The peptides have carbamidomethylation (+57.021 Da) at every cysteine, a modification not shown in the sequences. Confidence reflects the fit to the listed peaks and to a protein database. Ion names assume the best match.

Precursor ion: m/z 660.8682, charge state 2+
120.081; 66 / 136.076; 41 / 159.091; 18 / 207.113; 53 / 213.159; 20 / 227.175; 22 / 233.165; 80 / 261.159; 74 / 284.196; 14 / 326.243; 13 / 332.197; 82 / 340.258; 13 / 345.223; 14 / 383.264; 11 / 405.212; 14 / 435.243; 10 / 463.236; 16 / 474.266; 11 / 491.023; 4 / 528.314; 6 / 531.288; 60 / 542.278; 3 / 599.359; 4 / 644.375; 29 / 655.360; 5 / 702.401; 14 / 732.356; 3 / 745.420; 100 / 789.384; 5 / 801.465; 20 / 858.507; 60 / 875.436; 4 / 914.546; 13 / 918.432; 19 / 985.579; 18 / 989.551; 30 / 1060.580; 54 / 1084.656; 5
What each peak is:
mz,ion
345.223,y3 +LGR
474.266,y4 +E
531.288,y5 +G
644.375,y6 +L
745.420,y7 +T
858.507,y8 +I
989.551,y9 +M
1060.580,y10 +A
261.159,b2 +LF
332.197,b3 +A
463.236,b4 +M
233.165,a2
435.243,a4
120.081,imm F
Peptide call: LFAMITLGELGR
Confidence: almost certain
Modifications: none; Chemical formula: C60H101N15O16S; Mass error: -4.0 ppm; Backbone bonds with an ion: 8 of 11; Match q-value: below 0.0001

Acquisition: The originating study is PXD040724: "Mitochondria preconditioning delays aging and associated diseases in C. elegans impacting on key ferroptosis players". Sampled organism(s): Caenorhabditis elegans. The sample: material: whole worms; extract: tryptic digest of worm lysate. Proteolysis: trypsin. Measured on Q Exactive.